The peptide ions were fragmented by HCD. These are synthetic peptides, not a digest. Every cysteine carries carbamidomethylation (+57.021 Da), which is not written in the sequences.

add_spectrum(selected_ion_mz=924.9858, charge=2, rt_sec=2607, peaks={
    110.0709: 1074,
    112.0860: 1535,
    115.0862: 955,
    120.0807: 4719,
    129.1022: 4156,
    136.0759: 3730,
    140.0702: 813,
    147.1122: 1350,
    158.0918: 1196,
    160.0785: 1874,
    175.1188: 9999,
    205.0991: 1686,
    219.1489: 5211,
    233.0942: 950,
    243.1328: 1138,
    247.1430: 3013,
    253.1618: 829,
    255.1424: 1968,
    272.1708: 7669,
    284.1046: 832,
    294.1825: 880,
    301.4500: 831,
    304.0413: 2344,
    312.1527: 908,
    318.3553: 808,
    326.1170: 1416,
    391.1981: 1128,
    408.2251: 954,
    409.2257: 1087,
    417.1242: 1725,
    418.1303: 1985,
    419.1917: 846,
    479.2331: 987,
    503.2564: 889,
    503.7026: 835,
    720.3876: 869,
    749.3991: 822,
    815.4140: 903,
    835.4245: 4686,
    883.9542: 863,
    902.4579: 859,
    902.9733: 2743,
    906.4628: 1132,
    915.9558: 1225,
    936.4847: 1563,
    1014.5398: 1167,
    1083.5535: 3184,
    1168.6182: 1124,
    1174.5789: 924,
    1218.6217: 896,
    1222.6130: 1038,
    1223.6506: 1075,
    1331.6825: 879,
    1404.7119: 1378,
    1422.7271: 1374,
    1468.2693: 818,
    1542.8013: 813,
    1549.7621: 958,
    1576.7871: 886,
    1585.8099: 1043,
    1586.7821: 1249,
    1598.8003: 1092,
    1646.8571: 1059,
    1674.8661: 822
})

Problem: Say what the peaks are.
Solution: 175.1188 -> y1 | 835.4245 -> y7 | 936.4847 -> y8 | 1083.5535 -> y9 | 720.3876 -> y12 2+ | 247.1430 -> b2 | 1014.5398 -> b8 | 1168.6182 -> b10 | 1331.6825 -> b11 | 1674.8661 -> b14 | 158.0918 -> y1-NH3 | 1222.6130 -> y10-NH3 | 1422.7271 -> y12-NH3 | 1585.8099 -> y13-NH3 | 479.2331 -> b4-H2O | 749.3991 -> b6-NH3 | 219.1489 -> a2 | 1646.8571 -> a14 | 243.1328 -> int. IE | 419.1917 -> int. TPGY | 112.0860 -> imm(R-NH3) | 120.0807 -> imm(F) | 136.0759 -> imm(Y)

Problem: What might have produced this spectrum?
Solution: FVYSLRFTPGYTIER
Confidence in the match: 99%

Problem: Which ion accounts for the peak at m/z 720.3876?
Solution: Identity of m/z 720.3876: y12 2+ - the last 12 residues (SLRFTPGYTIER), charge 2+.

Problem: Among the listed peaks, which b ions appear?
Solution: b2, b8, b10, b11 and b14.